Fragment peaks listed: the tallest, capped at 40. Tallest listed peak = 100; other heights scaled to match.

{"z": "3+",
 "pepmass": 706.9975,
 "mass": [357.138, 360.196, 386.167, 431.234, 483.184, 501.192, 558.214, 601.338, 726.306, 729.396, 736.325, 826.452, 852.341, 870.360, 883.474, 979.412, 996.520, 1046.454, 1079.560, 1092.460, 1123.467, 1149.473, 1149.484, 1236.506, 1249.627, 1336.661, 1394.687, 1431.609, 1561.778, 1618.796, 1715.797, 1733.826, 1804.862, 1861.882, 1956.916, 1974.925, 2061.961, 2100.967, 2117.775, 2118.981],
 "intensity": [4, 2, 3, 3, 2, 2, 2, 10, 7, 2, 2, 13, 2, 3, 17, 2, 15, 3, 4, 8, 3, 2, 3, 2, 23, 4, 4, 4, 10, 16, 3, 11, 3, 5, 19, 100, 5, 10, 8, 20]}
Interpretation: EQQN(+0.98)GFNYLSDTVKEM(+15.99)AK (prob. 0.25)
Observed mass: 2117.971 Da
Fragment ions:
2118.981 → parent
1618.796 → y14
1733.826 → y15
1561.778 → y13
1861.882 → y16
1715.797 → y15-H2O
386.167 → b3
501.192 → b4
483.184 → b4-H2O
558.214 → b5

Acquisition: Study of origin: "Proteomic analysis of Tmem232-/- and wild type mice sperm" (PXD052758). The sample was sourced from Mus musculus. Recorded for this sample: material: sperm from caudal epididymis; time: 8 weeks old; multiplexed genotypes: Tmem232 knockout and wild type. Protease used: trypsin. The measurements were made on timsTOF Pro. Fragment peaks have been charge-reduced to 1+ wherever their charge could be determined.